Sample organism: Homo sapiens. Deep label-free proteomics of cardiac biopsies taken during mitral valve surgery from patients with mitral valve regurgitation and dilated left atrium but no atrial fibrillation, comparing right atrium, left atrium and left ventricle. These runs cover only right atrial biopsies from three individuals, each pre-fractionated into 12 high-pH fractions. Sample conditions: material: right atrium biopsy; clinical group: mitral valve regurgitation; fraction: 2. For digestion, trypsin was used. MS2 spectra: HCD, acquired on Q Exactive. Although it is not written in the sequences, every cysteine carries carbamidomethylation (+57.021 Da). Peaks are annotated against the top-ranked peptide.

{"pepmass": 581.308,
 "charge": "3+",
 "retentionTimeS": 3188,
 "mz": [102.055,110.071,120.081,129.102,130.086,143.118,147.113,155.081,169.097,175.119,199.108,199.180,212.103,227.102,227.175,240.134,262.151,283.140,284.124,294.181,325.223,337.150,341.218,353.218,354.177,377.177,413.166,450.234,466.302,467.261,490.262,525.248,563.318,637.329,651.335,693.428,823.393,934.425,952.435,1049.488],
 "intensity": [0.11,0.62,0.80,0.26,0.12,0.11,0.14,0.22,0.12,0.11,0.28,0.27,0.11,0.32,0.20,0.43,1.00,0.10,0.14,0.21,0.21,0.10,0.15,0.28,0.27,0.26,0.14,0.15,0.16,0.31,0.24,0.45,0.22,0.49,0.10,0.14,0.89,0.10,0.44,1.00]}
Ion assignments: 175.12 = y1 +R | 262.15 = y2 +S | 377.18 = y3 +D | 490.26 = y4 +I | 637.33 = y5 +F | 823.39 = y7 +GQ(deam) | 952.44 = y8 +E | 1049.49 = y9 +P | 525.25 = y9++ | 227.18 = b2 +IL | 341.22 = b3 +N | 693.43 = b7 | 934.43 = y8-H2O | 563.32 = b6-NH3 | 199.18 = a2 | 169.10 = int. PA | 199.11 = int. PE-CO | 212.10 = int. NP | 227.10 = int. PE | 240.13 = int. PAA | 283.14 = int. NPA | 284.12 = int. PEG | 353.22 = int. PAAI | 354.18 = int. NPAA | 413.17 = int. PEGQ(deam) | 102.06 = immonium E | 120.08 = immonium F
Putative IDs:
#1 ILNPAAIPEGQ(deam)FIDSR [95%]
Modified residues: deamidation on Q11; Molecular formula: C78H124N20O25; Share of listed intensity explained: 77%; Bonds covered: 10 of 15; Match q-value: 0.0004; Protein: Myosin-7 (MYH7, P12883); Location: 724-739; Taxon: Homo sapiens; Measured neutral mass: 1740.902 Da; Order not fixed by the main ion series: P4-I7, G10-Q11